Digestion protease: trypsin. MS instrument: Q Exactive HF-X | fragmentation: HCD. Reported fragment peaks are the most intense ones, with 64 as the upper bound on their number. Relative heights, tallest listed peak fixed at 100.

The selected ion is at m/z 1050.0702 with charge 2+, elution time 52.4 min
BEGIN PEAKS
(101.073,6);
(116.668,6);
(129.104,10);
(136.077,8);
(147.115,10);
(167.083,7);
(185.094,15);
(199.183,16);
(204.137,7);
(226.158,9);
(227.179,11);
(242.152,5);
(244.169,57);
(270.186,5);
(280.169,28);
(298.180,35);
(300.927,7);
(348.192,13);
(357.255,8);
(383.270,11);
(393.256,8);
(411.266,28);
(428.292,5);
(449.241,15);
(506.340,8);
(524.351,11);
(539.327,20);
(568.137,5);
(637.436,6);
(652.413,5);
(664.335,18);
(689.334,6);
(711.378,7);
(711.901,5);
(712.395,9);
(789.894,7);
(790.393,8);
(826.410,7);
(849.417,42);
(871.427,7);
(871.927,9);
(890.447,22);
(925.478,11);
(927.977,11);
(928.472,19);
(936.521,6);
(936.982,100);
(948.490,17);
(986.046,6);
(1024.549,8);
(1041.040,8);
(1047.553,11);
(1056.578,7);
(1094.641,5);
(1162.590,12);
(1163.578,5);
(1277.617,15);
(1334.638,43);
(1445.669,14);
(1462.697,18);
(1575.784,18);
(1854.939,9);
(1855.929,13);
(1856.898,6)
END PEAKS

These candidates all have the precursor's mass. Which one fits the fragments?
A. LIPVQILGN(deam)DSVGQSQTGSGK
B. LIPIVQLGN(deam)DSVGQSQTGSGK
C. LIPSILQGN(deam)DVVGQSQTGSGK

C (LIPSILQGN(deam)DVVGQSQTGSGK). b and y ions matched to peaks: 9 for A, 9 for B and 18 for C.

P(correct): 98%
Peak annotations:
y1	147.115
y2	204.137
y4	348.192
y5	449.241
y7	664.335
y9	849.417
y10	948.490
y11	1047.553
y12	1162.590
y13	1277.617
y14	1334.638
y15	1462.697
y16	1575.784
y19^2	936.982
b2	227.179
b4	411.266
b5	524.351
b6	637.436
y1-18	129.104
y15-17	1445.669
y19-18	1854.939
y19-17	1855.929
y19-18^2	927.977
y19-17^2	928.472
b4-18	393.256
b5-18	506.340
a2	199.183
a4	383.270
internal PS-18	167.083
internal PS	185.094
internal LQ	242.152
internal IPS-18	280.169
internal IPS	298.180
internal PSILQ	539.327
imm. Q	101.073